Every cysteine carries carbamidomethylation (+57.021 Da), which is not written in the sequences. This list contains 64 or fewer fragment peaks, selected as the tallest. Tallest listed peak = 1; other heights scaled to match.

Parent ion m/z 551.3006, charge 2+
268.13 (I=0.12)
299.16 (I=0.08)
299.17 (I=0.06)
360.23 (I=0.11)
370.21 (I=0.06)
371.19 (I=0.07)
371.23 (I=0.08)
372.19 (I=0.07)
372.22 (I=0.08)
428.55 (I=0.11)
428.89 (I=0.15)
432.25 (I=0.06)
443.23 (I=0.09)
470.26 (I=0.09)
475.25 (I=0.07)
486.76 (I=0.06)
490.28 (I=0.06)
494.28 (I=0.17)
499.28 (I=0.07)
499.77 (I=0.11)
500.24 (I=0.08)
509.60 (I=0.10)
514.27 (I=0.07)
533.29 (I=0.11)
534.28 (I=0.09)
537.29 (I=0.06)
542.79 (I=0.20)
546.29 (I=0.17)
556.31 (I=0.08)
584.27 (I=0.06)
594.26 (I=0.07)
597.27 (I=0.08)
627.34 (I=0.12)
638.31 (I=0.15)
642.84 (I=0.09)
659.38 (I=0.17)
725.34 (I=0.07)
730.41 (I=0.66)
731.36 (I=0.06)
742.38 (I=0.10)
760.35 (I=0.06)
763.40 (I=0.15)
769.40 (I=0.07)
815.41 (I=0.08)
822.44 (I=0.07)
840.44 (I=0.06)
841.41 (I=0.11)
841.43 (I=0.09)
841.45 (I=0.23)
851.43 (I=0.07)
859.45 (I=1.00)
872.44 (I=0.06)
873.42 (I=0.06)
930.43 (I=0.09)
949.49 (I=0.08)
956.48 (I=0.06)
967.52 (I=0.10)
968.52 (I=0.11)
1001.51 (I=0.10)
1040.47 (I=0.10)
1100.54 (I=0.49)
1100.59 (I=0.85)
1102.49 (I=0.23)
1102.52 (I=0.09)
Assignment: NKEALADVNK
Posterior probability: 99%
Also possible: -
Elemental formula: C46H80N14O17; Calculated mass: 1100.5826 Da; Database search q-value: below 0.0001
Peaks accounted for: y3+ (360.23) | y4+ (475.25) | y5+ (546.29) | y6+ (659.38) | y7+ (730.41) | y8+ (859.45) | y9++ (494.28) | b3+ (372.19) | b4+ (443.23) | b5+ (556.31) | b7+ (742.38) | b8+ (841.45) | b7-NH3+ (725.34) | p-NH3++ (542.79)

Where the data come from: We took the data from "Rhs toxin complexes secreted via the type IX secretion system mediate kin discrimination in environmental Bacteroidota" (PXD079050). The sample comes from Chryseobacterium nematophagum. Experimental condition: material: culture supernatant (secreted proteins); time: overnight culture; extract: TCA precipitation. The enzyme used for digestion was trypsin. Source instrument: timsTOF HT.